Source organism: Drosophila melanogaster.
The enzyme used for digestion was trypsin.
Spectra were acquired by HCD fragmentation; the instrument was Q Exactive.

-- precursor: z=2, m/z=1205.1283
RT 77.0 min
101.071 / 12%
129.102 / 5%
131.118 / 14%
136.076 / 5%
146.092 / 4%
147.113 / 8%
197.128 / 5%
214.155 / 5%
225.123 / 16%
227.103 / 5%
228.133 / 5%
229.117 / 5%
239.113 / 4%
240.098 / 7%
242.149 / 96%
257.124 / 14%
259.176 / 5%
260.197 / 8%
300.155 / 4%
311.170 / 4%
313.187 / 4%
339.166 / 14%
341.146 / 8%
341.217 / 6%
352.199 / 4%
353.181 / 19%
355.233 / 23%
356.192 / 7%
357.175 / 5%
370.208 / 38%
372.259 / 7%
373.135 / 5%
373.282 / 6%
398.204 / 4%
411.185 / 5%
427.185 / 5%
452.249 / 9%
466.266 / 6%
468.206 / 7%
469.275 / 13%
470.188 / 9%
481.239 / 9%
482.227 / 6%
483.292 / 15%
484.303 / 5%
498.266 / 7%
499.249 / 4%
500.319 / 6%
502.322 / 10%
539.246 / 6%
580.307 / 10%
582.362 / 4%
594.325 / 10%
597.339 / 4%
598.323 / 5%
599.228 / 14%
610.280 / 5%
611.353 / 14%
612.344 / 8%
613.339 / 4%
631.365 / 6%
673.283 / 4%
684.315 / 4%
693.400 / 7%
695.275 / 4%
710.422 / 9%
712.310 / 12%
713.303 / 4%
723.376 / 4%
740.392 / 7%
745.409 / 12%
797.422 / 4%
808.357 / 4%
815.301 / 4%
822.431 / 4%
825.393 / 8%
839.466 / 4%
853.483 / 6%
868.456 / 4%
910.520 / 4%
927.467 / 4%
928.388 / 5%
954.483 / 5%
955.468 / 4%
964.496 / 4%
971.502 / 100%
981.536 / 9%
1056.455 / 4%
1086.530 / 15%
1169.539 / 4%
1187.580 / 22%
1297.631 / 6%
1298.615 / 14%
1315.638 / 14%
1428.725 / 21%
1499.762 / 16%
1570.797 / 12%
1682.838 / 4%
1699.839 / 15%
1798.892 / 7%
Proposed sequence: LQLQQVEAALQTDPENEELLK
Confidence: confident
Molecular formula: C104H173N27O38; Monoisotopic mass: 2408.2435 Da; Share of listed intensity explained: 72%; Cleavages seen: 18 of 20; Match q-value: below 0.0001; Protein match: Survival of motor neuron-related-splicing factor 30 (Spf30, Q95RI7); Neutral mass: 2408.242 Da; Residues the ladder does not order: L1-Q2, P14-E15
Explained peaks:
- 147.113: y1
- 260.197: y2
- 373.282: y3
- 502.322: y4
- 631.365: y5
- 745.409: y6
- 971.502: y8
- 1086.530: y9
- 1187.580: y10
- 1315.638: y11
- 1428.725: y12
- 1499.762: y13
- 1570.797: y14
- 1699.839: y15
- 1798.892: y16
- 242.149: b2
- 355.233: b3
- 483.292: b4
- 611.353: b5
- 710.422: b6
- 839.466: b7
- 981.536: b9
- 129.102: y1-H2O
- 954.483: y8-NH3
- 1297.631: y11-H2O
- 1298.615: y11-NH3
- 955.468: y17-NH3^2+
- 225.123: b2-NH3
- 466.266: b4-NH3
- 594.325: b5-NH3
- 693.400: b6-NH3
- 822.431: b7-NH3
- 214.155: a2
- 227.103: int. PE
- 228.133: int. QV
- 229.117: int. VE
- 257.124: int. QQ
- 300.155: int. VEA
- 313.187: int. ALQ
- 339.166: int. QVE-H2O
- 341.146: int. PEN
- 356.192: int. QQV
- 357.175: int. QVE
- 370.208: int. QLQ
- 373.135: int. ENE
- 469.275: int. LQQV
- 470.188: int. PENE
- 498.266: int. QLQQ
- 599.228: int. PENEE
- 712.310: int. PENEEL
- 101.071: imm(Q)